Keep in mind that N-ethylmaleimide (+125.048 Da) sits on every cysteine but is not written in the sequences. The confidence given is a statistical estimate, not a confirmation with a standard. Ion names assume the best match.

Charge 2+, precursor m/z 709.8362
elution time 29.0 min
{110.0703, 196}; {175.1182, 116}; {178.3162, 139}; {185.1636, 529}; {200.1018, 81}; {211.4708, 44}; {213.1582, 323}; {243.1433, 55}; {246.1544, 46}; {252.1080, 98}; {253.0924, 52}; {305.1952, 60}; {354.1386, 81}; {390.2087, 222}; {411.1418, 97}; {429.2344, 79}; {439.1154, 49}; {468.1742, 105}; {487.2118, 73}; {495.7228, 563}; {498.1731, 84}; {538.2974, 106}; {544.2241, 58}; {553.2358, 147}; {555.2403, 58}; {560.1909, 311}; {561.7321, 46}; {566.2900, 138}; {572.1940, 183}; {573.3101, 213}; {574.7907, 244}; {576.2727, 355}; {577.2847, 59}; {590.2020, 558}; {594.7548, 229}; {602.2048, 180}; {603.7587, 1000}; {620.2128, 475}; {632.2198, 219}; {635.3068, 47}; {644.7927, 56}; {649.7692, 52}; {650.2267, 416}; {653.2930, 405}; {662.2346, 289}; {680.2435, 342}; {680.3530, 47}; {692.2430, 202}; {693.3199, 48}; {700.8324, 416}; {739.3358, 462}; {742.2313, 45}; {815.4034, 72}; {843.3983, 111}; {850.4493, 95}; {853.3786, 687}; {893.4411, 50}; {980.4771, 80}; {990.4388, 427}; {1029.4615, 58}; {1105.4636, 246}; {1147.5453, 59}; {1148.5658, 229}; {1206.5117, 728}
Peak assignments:
- y1, 175.1182
- y2, 246.1544
- y4, 390.2087
- y6, 576.2727
- y7, 739.3358
- y8, 853.3786
- y9, 990.4388
- y9++, 495.7228
- y10, 1105.4636
- y10++, 553.2358
- y11, 1206.5117
- y11++, 603.7587
- y12++, 653.2930
- b2, 213.1582
- b4, 429.2344
- b5, 566.2900
- b7, 843.3983
- b9, 1029.4615
- y9-NH3++, 487.2118
- y11-H2O++, 594.7548
- a2, 185.1636
- a5, 538.2974
- a7, 815.4034
- precursor-H2O++, 700.8324
- internal-HN, 252.1080
- internal-DH, 253.0924
- internal-TDH, 354.1386
- immonium H, 110.0703
ID: IVTDHNYGEGSAR 0.99
Modified residues: none
Elemental formula: C59H91N19O22
Theoretical neutral mass: 1417.6586 Da
Precursor error: -0.5 ppm
Share of listed intensity explained: 60%
Backbone bonds with an ion: 10 of 12
Measured neutral mass: 1417.658 Da
Cleavage: one end was not made by the enzyme
Order not shown by the fragments: G8-E9, G10-S11

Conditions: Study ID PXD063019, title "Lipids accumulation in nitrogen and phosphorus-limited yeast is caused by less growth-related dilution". Organisms in this study: Yarrowia lipolytica and Rhodotorula toruloides. Experimental condition: strain: IFO0880; material: cells; method: label-free data-dependent acquisition, Orbitrap Fusion Lumos. For digestion, trypsin was used. Precursor fragmentation: HCD.